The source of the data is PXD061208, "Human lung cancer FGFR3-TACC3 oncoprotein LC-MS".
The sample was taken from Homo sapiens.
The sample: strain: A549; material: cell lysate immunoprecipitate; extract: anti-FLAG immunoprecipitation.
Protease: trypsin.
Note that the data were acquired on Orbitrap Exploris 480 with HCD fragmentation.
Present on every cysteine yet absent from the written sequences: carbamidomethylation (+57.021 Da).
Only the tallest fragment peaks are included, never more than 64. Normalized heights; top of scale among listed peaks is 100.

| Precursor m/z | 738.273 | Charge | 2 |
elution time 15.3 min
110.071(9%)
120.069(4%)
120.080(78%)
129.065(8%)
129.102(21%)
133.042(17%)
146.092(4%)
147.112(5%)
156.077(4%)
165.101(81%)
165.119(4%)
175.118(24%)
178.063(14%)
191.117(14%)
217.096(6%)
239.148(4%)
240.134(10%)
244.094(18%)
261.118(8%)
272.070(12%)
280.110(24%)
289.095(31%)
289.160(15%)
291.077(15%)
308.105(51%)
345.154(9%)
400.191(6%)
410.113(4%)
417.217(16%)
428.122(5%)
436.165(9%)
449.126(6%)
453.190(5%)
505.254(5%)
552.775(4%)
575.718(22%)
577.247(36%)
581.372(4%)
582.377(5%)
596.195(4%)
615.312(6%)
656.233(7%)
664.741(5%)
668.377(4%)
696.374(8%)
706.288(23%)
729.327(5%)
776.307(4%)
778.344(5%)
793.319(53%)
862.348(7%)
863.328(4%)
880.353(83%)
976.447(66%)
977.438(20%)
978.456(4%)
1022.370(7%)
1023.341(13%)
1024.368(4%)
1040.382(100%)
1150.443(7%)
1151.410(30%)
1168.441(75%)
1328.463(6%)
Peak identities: 175.118 y1, 289.160 y2, 417.217 y3, 577.247 y4, 706.288 y5, 793.319 y6, 880.353 y7, 1040.382 y8, 1168.441 y9, 1328.463 y10, 664.741 y10^2, 308.105 b2, 436.165 b3, 596.195 b4, 400.191 y3-NH3, 862.348 y7-H2O, 863.328 y7-NH3, 1022.370 y8-H2O, 1151.410 y9-NH3, 575.718 y9-H2O^2, 280.110 a2, 289.095 internal-CQ, 449.126 internal-CQC, 120.080 immonium F, 133.042 immonium C(cam)
Leading candidate: FCQCSSECQNR
Match probability: 0.99
Monoisotopic mass: 1474.5388 Da
Backbone bonds with an ion: 10 of 10
Protein's organism: Homo sapiens
Neutral mass: 1474.531 Da
Order not shown by the fragments: none